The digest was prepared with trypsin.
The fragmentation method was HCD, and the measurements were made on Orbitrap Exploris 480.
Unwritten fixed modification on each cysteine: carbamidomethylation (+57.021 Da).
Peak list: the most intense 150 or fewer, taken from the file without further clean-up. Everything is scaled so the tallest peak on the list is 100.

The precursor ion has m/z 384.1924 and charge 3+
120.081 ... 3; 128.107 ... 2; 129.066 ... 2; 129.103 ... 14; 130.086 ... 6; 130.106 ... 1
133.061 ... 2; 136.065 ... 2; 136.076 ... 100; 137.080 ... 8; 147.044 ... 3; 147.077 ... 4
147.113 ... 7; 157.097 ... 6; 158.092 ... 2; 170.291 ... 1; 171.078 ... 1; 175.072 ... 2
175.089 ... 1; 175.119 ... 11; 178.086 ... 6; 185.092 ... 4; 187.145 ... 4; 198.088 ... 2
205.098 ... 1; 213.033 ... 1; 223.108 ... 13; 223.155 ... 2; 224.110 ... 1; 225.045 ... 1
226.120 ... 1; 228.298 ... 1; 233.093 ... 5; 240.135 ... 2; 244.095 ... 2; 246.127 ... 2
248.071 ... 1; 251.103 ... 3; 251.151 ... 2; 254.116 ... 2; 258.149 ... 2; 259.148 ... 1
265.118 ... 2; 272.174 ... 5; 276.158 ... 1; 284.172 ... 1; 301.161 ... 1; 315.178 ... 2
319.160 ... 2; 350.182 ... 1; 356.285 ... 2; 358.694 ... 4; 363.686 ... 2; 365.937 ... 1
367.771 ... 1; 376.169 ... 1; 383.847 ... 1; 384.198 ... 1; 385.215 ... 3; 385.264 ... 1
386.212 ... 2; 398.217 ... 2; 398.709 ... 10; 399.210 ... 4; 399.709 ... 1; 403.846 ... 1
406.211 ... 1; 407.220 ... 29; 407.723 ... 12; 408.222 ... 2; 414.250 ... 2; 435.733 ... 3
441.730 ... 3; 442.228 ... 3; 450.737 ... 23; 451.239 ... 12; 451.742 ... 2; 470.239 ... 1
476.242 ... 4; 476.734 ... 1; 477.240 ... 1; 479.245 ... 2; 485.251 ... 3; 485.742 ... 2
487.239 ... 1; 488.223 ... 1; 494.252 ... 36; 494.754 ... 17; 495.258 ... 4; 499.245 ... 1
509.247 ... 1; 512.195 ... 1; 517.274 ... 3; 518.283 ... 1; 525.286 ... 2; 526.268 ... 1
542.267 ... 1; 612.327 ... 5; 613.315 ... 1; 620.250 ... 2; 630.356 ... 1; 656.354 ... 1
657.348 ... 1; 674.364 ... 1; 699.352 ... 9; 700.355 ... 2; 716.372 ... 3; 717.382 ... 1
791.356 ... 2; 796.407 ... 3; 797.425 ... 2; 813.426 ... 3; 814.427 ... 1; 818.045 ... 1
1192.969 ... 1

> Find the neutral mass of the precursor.
With 1.00728 as the proton mass, (m/z − 1.00728) × 3 = 1149.555 Da.

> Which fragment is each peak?
175.119,y(1)
272.174,y(2)
315.178,y(5)++
358.694,y(6)++
813.426,y(7)
407.220,y(7)++
450.737,y(8)++
494.252,y(9)++
251.103,b(2)
158.092,y(1)-NH3
525.286,y(4)-NH3
612.327,y(5)-NH3
699.352,y(6)-NH3
350.182,y(6)-NH3++
796.407,y(7)-NH3
398.217,y(7)-H2O++
398.709,y(7)-NH3++
441.730,y(8)-H2O++
485.251,y(9)-H2O++
485.742,y(9)-NH3++
233.093,b(2)-H2O
223.108,a(2)
147.077,int SS-CO
157.097,int SP-CO
175.072,int SS
185.092,int SP
542.267,int PSSNR
136.076,imm. Y
137.080,imm. Y isotope
224.110,a(2) isotope
399.210,y(7)-NH3++ isotope
399.709,y(7)-NH3++ 2nd isotope
407.723,y(7)++ isotope
408.222,y(7)++ 2nd isotope
442.228,y(8)-H2O++ isotope
451.239,y(8)++ isotope
451.742,y(8)++ 2nd isotope
494.754,y(9)++ isotope
495.258,y(9)++ 2nd isotope
700.355,y(6)-NH3 isotope
814.427,y(7) isotope

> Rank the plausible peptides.
  YSSPSSNRPR, probability 99%

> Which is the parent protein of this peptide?
Apolipophorins (A0A8R2AHC4), residues 1885 to 1894; the same sequence is also encoded elsewhere (other genes: 2).

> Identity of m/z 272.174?
The ion observed at m/z 272.174 is y(2). It represents the last 2 residues (PR), charge 1+.